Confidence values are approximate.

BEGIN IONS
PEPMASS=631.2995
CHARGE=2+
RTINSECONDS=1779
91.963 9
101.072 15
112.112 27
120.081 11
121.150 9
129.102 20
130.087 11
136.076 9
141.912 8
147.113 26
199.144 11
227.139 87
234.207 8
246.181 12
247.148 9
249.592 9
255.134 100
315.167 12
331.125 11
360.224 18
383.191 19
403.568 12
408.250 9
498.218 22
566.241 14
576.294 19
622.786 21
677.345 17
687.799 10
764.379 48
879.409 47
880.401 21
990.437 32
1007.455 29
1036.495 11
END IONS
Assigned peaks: y1 +K = 147.113, y2 +V = 246.181, y3 +N = 360.224, y5 +SE = 576.294, y6 +T = 677.345, y7 +S = 764.379, y8 +D = 879.409, y9 +Q = 1007.455, b2 +[Delta:H(2)C(2)]-LD = 255.134, b3 +Q = 383.191, b4 +D = 498.218, y1-H2O = 129.102, y1-NH3 = 130.087, y9-NH3 = 990.437, a1 = 112.112, a2 = 227.139, p-NH3^2 = 622.786, internal-QDS = 331.125, Imm-Q = 101.072
ID: [Delta:H(2)C(2)]-LDQDSTSENVK
Confidence in the match: good, 85%
Modified residues: an acetaldehyde adduct on the N-terminus
Monoisotopic mass: 1260.5834 Da
Precursor mass error: +0.8 ppm
Share of listed intensity explained: 77%
Backbone bonds with an ion: 8 of 10
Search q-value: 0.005
From protein: 26S proteasome regulatory subunit RPN2 (RPN2, P32565)
Residues: 174-184
Observed mass: 1260.584 Da

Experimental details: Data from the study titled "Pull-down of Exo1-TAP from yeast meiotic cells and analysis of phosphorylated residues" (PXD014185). This sample is of Saccharomyces cerevisiae origin. Sample conditions: strain: VBD2070; material: meiotic cells; genotype: ndt80 deletion, Exo1-TAP, inducible CDC5; treatment: CDC5 induction; time: 8 h 15 min in meiosis (1 h 15 min after CDC5 induction); medium: sporulation medium; extract: Exo1-TAP pull-down, excised gel band. The digesting enzyme was trypsin. Spectra were recorded on Q Exactive HF-X using HCD fragmentation.